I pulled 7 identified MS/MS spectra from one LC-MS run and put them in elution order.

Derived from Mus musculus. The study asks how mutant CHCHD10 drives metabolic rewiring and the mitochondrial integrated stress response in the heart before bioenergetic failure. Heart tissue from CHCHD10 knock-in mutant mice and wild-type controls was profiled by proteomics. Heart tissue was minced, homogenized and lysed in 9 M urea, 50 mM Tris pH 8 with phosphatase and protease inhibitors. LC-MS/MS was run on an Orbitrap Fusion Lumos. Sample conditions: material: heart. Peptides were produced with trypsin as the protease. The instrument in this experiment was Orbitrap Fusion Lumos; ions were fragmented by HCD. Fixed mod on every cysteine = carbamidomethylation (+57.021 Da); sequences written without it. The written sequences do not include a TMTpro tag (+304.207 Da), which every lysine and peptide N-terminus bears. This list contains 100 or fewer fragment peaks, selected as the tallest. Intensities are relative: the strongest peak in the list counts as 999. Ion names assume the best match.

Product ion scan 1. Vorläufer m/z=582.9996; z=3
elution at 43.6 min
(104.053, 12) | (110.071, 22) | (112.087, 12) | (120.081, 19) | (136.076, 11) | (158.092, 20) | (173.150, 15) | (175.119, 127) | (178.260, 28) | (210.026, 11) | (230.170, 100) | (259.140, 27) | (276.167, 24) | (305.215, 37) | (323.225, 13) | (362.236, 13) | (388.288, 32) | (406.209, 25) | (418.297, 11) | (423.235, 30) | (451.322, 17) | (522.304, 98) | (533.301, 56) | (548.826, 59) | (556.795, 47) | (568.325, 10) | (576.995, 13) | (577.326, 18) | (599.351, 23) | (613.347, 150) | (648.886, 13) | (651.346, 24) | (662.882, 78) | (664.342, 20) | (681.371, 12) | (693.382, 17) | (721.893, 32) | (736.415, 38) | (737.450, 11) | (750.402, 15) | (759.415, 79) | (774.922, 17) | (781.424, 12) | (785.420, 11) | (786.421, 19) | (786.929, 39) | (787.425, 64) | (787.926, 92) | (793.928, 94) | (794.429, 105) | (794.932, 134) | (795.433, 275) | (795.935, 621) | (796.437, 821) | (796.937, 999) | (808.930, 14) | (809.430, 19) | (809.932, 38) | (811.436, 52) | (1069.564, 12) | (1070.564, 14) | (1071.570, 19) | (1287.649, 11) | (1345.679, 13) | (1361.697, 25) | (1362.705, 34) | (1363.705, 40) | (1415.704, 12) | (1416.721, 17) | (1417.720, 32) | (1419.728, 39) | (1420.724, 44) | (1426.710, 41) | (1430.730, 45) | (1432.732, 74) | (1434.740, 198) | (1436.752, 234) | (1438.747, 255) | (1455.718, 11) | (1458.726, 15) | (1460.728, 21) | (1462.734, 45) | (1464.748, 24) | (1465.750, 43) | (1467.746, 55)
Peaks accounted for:
175.119 → y1
276.167 → y2
423.235 → y3
522.304 → y4
651.346 → y5
693.382 → y9++
362.236 → b1
533.301 → b3
664.342 → b4
548.826 → b5++
613.347 → b6++
662.882 → b7++
736.415 → b8++
158.092 → y1-NH3
259.140 → y2-NH3
406.209 → y3-NH3
576.995 → precursor-H2O+++
577.326 → precursor-NH3+++
104.053 → imm. M
112.087 → imm. R-NH3
120.081 → imm. F
305.215 → tag ion
Peptide candidates:
  GGNMKEVFTR: probable, 90%

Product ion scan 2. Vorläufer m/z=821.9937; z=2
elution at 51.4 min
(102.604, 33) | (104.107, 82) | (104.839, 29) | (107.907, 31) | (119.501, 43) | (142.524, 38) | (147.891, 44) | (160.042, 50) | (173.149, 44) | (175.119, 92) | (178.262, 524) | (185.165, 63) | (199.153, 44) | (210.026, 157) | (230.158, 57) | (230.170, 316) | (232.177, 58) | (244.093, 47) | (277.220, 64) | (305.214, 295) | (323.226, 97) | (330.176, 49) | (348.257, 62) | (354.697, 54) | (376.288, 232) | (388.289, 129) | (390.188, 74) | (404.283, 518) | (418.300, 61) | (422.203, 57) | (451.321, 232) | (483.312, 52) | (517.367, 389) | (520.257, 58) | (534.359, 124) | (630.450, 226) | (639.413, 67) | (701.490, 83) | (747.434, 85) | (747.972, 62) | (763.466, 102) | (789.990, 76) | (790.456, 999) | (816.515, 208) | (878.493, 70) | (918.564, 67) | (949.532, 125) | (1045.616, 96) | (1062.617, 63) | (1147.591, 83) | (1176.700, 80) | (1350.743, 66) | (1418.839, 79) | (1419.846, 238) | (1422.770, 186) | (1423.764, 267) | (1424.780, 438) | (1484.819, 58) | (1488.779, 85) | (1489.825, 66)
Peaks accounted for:
451.321 → y1
404.283 → b1
517.367 → b2
630.450 → b3
701.490 → b4
816.515 → b5
1045.616 → b7
534.359 → y2-CH4SO
763.466 → y4-CH4SO
878.493 → y5-CH4SO
949.532 → y6-CH4SO
1062.617 → y7-CH4SO
376.288 → a1
789.990 → precursor-CH4SO++
305.214 → tag ion
Peptide candidates:
  VLIADTQM(ox)K: secure, 99%

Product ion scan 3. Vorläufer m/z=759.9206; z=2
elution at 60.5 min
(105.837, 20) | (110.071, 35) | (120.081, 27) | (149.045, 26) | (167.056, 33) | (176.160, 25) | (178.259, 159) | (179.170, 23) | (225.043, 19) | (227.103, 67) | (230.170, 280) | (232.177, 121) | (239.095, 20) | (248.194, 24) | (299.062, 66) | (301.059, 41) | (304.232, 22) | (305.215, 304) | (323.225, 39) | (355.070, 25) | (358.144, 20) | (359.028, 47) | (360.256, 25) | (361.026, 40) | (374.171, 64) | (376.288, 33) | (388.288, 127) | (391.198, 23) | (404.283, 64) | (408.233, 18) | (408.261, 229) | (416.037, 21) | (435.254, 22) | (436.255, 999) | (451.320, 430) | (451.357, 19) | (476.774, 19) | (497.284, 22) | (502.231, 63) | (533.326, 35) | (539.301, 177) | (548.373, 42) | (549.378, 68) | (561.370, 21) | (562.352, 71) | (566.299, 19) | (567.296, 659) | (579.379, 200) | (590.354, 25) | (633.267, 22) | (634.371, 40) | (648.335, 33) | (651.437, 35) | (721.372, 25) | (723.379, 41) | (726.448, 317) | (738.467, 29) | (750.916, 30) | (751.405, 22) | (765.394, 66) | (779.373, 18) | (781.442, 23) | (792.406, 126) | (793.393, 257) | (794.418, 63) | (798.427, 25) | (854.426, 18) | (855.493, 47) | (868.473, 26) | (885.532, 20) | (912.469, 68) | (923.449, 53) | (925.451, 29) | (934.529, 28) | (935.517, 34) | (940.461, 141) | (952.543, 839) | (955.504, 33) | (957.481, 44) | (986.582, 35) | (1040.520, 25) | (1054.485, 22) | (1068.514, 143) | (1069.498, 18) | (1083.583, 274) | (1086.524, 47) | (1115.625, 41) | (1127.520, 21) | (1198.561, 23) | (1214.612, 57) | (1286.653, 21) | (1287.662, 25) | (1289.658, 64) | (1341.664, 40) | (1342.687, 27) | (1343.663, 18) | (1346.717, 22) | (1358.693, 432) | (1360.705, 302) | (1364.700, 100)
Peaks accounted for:
451.320 → y1
579.379 → y2
726.448 → y3
855.493 → y4
952.543 → y5
476.774 → y5++
1083.583 → y6
436.255 → b1
567.296 → b2
793.393 → b4
940.461 → b5
1068.514 → b6
561.370 → y2-H2O
562.352 → y2-NH3
934.529 → y5-H2O
935.517 → y5-NH3
408.261 → a1
539.301 → a2
765.394 → a4
912.469 → a5
1040.520 → a6
750.916 → precursor-H2O++
751.405 → precursor-NH3++
227.103 → internal-PE
358.144 → internal-MPE
374.171 → internal-PEF
502.231 → internal-PEFQ
120.081 → imm. F
305.215 → tag ion
Peptide candidates:
  MMPEFQK: secure, 99%

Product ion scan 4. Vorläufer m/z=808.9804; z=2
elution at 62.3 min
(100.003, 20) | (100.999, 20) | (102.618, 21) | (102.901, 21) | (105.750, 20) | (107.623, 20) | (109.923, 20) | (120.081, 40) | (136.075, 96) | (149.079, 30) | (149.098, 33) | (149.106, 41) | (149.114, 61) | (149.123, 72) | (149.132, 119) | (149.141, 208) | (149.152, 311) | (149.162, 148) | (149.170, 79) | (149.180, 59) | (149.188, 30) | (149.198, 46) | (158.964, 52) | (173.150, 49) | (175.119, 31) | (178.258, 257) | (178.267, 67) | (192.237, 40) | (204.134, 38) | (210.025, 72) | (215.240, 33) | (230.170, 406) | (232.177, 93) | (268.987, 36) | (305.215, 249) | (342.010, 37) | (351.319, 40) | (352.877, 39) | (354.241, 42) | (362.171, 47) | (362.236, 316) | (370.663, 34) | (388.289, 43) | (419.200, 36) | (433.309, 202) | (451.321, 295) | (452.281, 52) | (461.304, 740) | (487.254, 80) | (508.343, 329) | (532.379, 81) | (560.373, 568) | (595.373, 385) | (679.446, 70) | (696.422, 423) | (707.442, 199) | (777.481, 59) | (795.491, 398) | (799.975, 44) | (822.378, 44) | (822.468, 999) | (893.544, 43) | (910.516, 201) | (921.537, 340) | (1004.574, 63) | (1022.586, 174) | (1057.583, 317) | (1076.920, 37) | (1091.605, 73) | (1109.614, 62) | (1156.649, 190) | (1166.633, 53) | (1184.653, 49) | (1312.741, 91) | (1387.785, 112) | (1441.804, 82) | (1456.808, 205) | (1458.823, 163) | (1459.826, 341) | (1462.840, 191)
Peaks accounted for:
451.321 → y1
508.343 → y2
595.373 → y3
696.422 → y4
795.491 → y5
910.516 → y6
1057.583 → y7
1156.649 → y8
362.236 → b1
461.304 → b2
560.373 → b3
707.442 → b4
822.468 → b5
921.537 → b6
1022.586 → b7
1109.614 → b8
1166.633 → b9
777.481 → y5-H2O
1004.574 → b7-H2O
1091.605 → b8-H2O
433.309 → a2
532.379 → a3
679.446 → a4
893.544 → a6
799.975 → precursor-H2O++
362.171 → internal-VFD
120.081 → imm. F
305.215 → tag ion
Peptide candidates:
  GVVFDVTSGK: secure, 99%

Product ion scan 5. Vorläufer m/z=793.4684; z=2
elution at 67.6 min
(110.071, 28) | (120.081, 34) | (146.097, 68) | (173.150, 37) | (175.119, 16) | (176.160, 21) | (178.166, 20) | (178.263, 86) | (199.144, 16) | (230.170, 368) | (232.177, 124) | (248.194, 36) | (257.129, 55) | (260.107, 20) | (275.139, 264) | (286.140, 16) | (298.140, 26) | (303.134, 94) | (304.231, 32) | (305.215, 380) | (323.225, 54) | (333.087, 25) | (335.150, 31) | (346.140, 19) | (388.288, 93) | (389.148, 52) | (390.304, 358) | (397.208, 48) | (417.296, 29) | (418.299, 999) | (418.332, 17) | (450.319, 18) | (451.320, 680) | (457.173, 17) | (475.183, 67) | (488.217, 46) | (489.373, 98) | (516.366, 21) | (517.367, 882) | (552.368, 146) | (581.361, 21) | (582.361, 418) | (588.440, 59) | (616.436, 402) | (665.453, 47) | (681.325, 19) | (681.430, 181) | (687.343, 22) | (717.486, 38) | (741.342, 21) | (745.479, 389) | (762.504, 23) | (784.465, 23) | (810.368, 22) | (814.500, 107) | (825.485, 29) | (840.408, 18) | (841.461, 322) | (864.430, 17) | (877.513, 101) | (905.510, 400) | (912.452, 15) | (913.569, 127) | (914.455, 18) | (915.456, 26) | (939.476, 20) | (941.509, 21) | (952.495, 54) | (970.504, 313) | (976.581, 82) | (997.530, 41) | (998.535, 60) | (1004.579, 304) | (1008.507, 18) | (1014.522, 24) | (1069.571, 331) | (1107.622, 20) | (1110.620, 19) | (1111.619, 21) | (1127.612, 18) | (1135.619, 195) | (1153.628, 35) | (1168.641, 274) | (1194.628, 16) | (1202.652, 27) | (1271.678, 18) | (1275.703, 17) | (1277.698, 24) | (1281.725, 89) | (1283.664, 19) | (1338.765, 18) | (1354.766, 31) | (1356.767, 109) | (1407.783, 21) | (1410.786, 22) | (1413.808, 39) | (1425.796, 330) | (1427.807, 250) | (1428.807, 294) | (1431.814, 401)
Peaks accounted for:
451.320 → y1
582.361 → y2
681.430 → y3
841.461 → y4
970.504 → y5
1069.571 → y6
1168.641 → y7
418.299 → b1
517.367 → b2
616.436 → b3
745.479 → b4
905.510 → b5
1004.579 → b6
1135.619 → b7
952.495 → y5-H2O
390.304 → a1
489.373 → a2
588.440 → a3
717.486 → a4
877.513 → a5
976.581 → a6
1107.622 → a7
784.465 → precursor-H2O++
199.144 → internal-VV
260.107 → internal-CV
389.148 → internal-VEC
488.217 → internal-VVEC
305.215 → tag ion
Peptide candidates:
  LVVECVMK: secure, 99%

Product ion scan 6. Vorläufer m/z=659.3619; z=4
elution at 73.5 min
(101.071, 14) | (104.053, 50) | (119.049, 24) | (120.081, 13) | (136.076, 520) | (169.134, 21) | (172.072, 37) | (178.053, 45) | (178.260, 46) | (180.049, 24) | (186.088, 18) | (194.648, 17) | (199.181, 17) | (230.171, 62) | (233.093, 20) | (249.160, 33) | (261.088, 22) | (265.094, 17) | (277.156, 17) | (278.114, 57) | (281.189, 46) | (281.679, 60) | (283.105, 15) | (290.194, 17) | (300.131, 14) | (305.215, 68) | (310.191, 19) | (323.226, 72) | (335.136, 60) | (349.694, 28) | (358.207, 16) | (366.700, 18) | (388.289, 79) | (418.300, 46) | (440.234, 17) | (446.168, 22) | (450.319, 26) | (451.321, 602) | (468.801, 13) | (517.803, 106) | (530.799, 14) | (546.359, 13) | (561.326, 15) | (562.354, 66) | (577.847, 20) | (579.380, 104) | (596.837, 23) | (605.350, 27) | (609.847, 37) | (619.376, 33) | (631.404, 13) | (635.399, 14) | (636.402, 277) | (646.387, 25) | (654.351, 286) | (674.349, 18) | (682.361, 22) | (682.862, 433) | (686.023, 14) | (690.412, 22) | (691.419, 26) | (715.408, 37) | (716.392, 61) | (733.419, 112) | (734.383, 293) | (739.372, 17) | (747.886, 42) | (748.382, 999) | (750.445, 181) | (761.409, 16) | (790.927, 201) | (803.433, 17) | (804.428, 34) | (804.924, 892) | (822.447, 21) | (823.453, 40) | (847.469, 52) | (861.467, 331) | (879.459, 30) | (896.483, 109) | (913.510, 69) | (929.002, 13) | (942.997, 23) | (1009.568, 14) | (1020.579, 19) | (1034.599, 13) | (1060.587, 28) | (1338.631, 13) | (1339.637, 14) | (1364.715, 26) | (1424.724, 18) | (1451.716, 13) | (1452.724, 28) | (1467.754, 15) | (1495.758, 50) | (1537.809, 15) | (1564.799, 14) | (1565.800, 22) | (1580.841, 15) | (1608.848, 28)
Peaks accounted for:
451.321 → y1
579.380 → y2
290.194 → y2++
636.402 → y3
750.445 → y4
913.510 → y5
418.300 → b1
1034.599 → b6
517.803 → b6++
596.837 → b8++
654.351 → b9++
1364.715 → b10
682.862 → b10++
1495.758 → b11
748.382 → b11++
1608.848 → b12
804.924 → b12++
861.467 → b13++
942.997 → b14++
562.354 → y2-NH3
281.679 → y2-NH3++
619.376 → y3-NH3
310.191 → y3-NH3++
733.419 → y4-NH3
896.483 → y5-NH3
1009.568 → y6-NH3
674.349 → b10-NH3++
739.372 → b11-H2O++
1467.754 → a11
1580.841 → a12
172.072 → internal-NG
186.088 → internal-GQ
249.160 → internal-LY-CO
277.156 → internal-LY
278.114 → internal-YN
300.131 → internal-NGQ
335.136 → internal-YNG
101.071 → imm. Q
104.053 → imm. M
120.081 → imm. F
136.076 → imm. Y
305.215 → tag ion
Peptide candidates:
  ITFRPDSADGMLLYNGQK: secure, 99%

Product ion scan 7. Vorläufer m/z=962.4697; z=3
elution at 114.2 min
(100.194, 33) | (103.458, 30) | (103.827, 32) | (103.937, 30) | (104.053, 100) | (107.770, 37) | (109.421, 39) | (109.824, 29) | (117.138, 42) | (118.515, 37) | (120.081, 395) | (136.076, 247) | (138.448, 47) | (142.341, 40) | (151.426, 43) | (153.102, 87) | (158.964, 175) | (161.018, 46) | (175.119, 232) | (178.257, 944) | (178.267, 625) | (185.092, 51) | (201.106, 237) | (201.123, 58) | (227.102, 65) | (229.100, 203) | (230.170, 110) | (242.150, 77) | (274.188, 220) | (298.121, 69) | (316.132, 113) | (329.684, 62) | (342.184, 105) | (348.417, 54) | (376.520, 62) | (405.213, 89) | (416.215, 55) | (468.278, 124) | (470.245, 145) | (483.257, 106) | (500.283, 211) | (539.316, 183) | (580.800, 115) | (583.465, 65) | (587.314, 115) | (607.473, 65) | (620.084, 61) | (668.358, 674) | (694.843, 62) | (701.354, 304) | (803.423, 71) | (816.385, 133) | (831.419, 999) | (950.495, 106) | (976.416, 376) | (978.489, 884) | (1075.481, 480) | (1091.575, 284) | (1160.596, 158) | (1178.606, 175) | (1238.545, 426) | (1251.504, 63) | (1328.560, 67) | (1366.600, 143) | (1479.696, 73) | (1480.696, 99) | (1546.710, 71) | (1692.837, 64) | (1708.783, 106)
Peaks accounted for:
175.119 → y1
274.188 → y2
500.283 → y4
587.314 → y5
701.354 → y6
816.385 → y7
976.416 → y8
1075.481 → y9
1238.545 → y10
1366.600 → y11
1479.696 → y12
468.278 → b1
539.316 → b2
668.358 → b3
831.419 → b4
978.489 → b5
1091.575 → b6
1178.606 → b7
483.257 → y4-NH3
1160.596 → b7-H2O
803.423 → a4
950.495 → a5
185.092 → internal-SP
201.106 → internal-PM-CO
201.123 → internal-IS
227.102 → internal-PE
229.100 → internal-PM
242.150 → internal-LQ
298.121 → internal-SPM-H2O
316.132 → internal-SPM
342.184 → internal-PML
405.213 → internal-LQY
470.245 → internal-PMLQ
104.053 → imm. M
120.081 → imm. F
136.076 → imm. Y
1480.696 → y12 isotope
Peptide candidates:
  YAEYFISPMLQYVCDNSPEVR: secure, 99%